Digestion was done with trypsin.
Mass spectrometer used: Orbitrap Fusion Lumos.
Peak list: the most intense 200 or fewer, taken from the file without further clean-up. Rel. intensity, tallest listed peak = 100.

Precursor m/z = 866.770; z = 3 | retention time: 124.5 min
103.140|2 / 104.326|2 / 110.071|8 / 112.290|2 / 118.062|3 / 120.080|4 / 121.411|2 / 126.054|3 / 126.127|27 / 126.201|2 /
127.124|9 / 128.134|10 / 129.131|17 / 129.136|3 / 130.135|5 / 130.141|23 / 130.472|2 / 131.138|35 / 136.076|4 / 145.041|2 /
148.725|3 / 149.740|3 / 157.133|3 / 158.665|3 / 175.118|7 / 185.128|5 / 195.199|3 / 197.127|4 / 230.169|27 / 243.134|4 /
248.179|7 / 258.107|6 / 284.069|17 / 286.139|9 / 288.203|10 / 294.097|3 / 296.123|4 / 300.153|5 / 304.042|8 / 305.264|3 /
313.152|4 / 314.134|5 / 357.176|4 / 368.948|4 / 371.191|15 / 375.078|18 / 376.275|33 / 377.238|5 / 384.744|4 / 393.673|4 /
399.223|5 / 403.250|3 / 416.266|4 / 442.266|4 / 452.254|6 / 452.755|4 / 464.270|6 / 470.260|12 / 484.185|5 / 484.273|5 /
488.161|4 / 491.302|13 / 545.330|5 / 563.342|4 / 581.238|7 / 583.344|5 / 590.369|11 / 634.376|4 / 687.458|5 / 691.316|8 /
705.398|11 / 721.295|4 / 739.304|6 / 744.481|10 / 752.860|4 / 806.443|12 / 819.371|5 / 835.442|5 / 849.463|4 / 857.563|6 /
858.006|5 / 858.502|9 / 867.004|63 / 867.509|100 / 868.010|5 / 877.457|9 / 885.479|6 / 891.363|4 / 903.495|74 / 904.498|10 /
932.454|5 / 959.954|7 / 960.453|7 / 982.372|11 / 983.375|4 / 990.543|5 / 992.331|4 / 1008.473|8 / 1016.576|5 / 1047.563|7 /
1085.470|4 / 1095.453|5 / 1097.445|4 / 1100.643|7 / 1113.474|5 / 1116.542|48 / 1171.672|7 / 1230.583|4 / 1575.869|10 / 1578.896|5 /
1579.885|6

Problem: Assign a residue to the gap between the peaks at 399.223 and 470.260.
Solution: Observed difference: 71.037. Matching residue: alanine (A). Residue mass: 71.037.

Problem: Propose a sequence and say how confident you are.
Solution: {"AIVDALPPPC(+57.02)ESAC(+57.02)TIPTDVDK(+229.16)": 0.99}

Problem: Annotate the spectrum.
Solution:
reporter ion 126.127
reporter ion 127.124
reporter ion 128.134
reporter ion 129.131
reporter ion 129.136
reporter ion 130.135
reporter ion 130.141
reporter ion 131.138
a2+ 157.133
b2+ 185.128
tag ion 230.169
VDA internal 286.139
PTD-H2O internal 296.123
DAL internal 300.153
PTD internal 314.134
y1+ 376.275
b4+ 399.223
a5+ 442.266
y6++ 452.254
y6++ M+1 452.755
b5+ 470.260
PPC(+57.02)E internal 484.185
y2+ 491.302
PPPC(+57.02)E internal 581.238
b6+ 583.344
y3+ 590.369
y4+ 705.398
y5+ 806.443
y6-H2O+ 885.479
y6+ 903.495
y6+ M+1 904.498
y15++ 959.954
y15++ M+1 960.453
y16++ 1008.473
y7+ 1016.576

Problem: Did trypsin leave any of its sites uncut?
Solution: It has none.

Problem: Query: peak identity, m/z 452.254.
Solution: The peak at m/z 452.254 is assigned to y6++, which represents the last 6 residues (PTDVDK), charge 2+.

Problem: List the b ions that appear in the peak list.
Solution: b2, b4, b5 and b6.

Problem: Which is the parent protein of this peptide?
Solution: inorganic diphosphatase (PPA1, A0ABI7YW96), residues 261 to 282.